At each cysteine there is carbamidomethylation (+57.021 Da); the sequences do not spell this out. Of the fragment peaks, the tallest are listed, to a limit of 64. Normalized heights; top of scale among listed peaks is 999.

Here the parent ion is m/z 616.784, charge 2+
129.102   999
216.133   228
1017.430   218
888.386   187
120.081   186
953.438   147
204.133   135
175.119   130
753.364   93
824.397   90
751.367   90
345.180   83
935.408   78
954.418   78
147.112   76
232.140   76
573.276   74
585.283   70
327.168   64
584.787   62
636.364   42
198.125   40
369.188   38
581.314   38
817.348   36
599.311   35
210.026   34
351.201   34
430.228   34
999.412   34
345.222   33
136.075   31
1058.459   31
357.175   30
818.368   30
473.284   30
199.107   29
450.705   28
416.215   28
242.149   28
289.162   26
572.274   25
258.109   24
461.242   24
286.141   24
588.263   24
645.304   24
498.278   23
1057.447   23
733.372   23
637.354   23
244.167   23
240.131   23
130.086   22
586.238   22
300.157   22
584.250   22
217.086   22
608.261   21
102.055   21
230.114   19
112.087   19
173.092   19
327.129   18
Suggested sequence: SKEAGDM(+15.99)FFGK [0.99]
Modifications: oxidation on M7
Bonds covered: 9 of 10
Protein match: Cytochrome c oxidase subunit 2 (ctaC, P24011)
Residues: 206-216
Organism: Bacillus subtilis
Matched peaks:
129.102   999 y1-H2O
216.133   228 b2
1017.430   218 y9
888.386   187 y8
120.081   186 imm(F)
953.438   147 y9-CH4SO
204.133   135 y2
175.119   130 ?
753.364   93 ?
824.397   90 ?
751.367   90 ?
345.180   83 b3
935.408   78 ?
954.418   78 ?
147.112   76 y1
232.140   76 ?
573.276   74 y10^2
585.283   70 parent-CH4SO^2 13C
327.168   64 b3-H2O
584.787   62 parent-CH4SO^2
636.364   42 ?
198.125   40 b2-H2O
369.188   38 ?
581.314   38 ?
817.348   36 y7
599.311   35 ?
210.026   34 ?
351.201   34 y3
430.228   34 ?
999.412   34 y9-H2O
345.222   33 ?
136.075   31 ?
1058.459   31 ?
357.175   30 ?
818.368   30 b8-CH4SO
473.284   30 ?
199.107   29 b2-NH3
450.705   28 ?
416.215   28 b4
242.149   28 ?
289.162   26 ?
572.274   25 ?
258.109   24 internal-EAG
461.242   24 ?
286.141   24 ?
588.263   24 b6
645.304   24 y5
498.278   23 y4
1057.447   23 ?
733.372   23 ?
637.354   23 ?
244.167   23 ?
240.131   23 ?
130.086   22 y1-NH3
586.238   22 ?
300.157   22 ?
584.250   22 ?
217.086   22 ?
608.261   21 parent-NH3^2
102.055   21 imm(E)
230.114   19 ?
112.087   19 ?
173.092   19 ?
327.129   18 ?

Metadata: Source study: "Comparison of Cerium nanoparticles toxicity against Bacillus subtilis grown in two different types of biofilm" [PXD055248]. The sample under study is from Bacillus subtilis. Recorded for this sample: strain: NCIB3610. For digestion, trypsin was used. The instrument used was Q Exactive.